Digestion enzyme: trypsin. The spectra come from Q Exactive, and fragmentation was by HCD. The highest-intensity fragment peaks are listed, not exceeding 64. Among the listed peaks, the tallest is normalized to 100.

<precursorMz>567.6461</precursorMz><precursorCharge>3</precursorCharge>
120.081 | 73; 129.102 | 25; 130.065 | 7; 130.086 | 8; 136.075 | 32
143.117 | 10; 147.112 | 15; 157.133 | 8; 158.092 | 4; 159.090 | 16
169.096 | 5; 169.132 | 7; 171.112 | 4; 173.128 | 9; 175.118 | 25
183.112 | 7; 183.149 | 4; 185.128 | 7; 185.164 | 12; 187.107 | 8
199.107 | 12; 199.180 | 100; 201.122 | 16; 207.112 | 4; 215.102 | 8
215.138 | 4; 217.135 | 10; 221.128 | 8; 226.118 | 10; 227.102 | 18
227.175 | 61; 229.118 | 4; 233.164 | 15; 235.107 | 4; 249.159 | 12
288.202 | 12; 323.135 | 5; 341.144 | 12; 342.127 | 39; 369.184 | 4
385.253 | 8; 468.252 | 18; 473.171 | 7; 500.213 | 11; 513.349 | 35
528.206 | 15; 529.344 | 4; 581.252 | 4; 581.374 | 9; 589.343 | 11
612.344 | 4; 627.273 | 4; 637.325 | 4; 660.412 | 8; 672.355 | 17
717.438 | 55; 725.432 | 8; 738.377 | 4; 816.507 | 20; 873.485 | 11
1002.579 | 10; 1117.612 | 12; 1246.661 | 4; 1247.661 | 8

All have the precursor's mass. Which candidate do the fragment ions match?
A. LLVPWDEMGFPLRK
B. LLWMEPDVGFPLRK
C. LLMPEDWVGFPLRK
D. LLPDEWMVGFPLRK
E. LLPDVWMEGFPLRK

C, that is, LLMPEDWVGFPLRK. Matching the b and y ions to the spectrum gives 5 for A, 6 for B, 10 for C, 6 for D and 5 for E.

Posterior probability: 0.99
Marked peaks:
120.081: immonium F
129.102: y1-H2O
130.086: y1-NH3
147.112: y1
159.090: immonium W
199.107: int PE-CO
199.180: a2
227.102: int PE
227.175: b2
342.127: int PED
473.171: int MPED
513.349: y4
528.206: int PEDW
627.273: int PEDWV
660.412: y5
672.355: y11²⁺
717.438: y6
816.507: y7
1002.579: y8
1117.612: y9
1246.661: y10